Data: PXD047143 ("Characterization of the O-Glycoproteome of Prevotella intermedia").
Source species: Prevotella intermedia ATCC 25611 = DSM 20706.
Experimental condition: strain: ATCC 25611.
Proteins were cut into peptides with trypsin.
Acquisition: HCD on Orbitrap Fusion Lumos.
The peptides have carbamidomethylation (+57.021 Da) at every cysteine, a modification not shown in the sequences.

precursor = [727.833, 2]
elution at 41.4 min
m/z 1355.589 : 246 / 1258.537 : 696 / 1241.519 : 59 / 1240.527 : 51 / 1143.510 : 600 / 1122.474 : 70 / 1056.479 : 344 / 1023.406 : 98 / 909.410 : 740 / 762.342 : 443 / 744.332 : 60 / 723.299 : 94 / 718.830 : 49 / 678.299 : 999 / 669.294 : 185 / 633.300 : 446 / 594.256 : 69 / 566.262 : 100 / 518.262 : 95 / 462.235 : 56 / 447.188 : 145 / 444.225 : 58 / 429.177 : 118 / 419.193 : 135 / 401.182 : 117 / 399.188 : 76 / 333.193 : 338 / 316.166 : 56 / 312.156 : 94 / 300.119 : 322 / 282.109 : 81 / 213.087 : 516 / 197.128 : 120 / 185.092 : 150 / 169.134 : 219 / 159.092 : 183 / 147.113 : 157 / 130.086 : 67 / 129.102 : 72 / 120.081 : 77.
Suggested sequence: VPDSFFEGNEWK
Probability correct: 0.99
Mods: none | Molecular formula: C68H91N15O21 | Intensity explained: 92% | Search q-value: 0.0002 | Measured neutral mass: 1453.651 Da
Peak labels: immonium F = 120.081 | y(1)-H2O = 129.102 | y(1)-NH3 = 130.086 | y(1) = 147.113 | immonium W = 159.092 | a(2) = 169.134 | internal PD-CO = 185.092 | b(2) = 197.128 | internal PD = 213.087 | internal PDS-H2O = 282.109 | internal PDS = 300.119 | b(3) = 312.156 | y(2)-NH3 = 316.166 | y(2) = 333.193 | b(4) = 399.188 | y(3)-H2O = 444.225 | internal PDSF = 447.188 | y(3) = 462.235 | internal PDSFF = 594.256 | y(5) = 633.300 | y(11)-H2O^2 = 669.294 | y(11)^2 = 678.299 | precursor-H2O^2 = 718.830 | internal PDSFFE = 723.299 | y(6)-H2O = 744.332 | y(6) = 762.342 | y(7) = 909.410 | y(8) = 1056.479 | b(10) = 1122.474 | y(9) = 1143.510 | y(10)-H2O = 1240.527 | y(10)-NH3 = 1241.519 | y(10) = 1258.537 | y(11) = 1355.589